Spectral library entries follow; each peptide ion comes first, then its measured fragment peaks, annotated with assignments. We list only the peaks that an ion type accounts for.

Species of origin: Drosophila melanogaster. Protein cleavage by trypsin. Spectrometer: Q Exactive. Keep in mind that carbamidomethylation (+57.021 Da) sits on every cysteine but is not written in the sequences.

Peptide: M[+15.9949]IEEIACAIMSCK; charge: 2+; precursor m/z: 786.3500
129.102: 6% "y1-H2O+"
147.113: 9% "y1+"
197.128: 49% "b2-CH4SO+"
233.132: 100% "a2+"
261.126: 49% "b2+"
307.145: 14% "y2+"
326.171: 14% "b3-CH4SO+"
390.168: 35% "b3+"
394.174: 31% "y3+"
519.213: 25% "b4+"
525.215: 39% "y4+"
638.300: 12% "y5+"
709.335: 15% "y6+"
869.368: 44% "y7+"
940.403: 76% "y8+"
1053.489: 33% "y9+"
1182.534: 31% "y10+"
1311.575: 48% "y11+"
Estimated confidence: 99%

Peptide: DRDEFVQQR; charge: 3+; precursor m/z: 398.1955
101.071: 5% "immonium Q"
102.055: 11% "immonium E"
112.088: 10% "immonium R-NH3"
120.081: 100% "immonium F"
157.109: 4% "y1-H2O+"
158.092: 15% "y1-NH3+"
175.119: 64% "y1+"
255.109: 3% "b2-NH3+"
257.124: 6% "internal-QQ"
286.150: 5% "y2-NH3+"
303.177: 15% "y2+"
387.159: 5% "b3+"
413.226: 8% "y3-H2O+"
414.212: 20% "y3-NH3+"
431.237: 70% "y3+"
488.212: 13% "a4+"
516.204: 48% "b4+"
530.302: 14% "y4+"
663.269: 40% "b5+"
Estimated confidence: 99%

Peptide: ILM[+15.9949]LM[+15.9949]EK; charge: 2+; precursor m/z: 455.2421
129.102: 12% "y1-H2O+"
130.086: 9% "y1-NH3+"
147.113: 12% "y1+"
199.180: 100% "a2+"
227.175: 23% "b2+"
258.145: 8% "y2-H2O+"
276.155: 8% "y2+"
359.191: 7% "y3-CH4SO+"
366.701: 8% "y6-CH4SO++"
398.699: 6% "y6++"
423.190: 24% "y3+"
472.275: 16% "y4-CH4SO+"
536.277: 34% "y4+"
619.311: 77% "y5-CH4SO+"
683.310: 61% "y5+"
732.395: 26% "y6-CH4SO+"
796.398: 18% "y6+"
Estimated confidence: 99%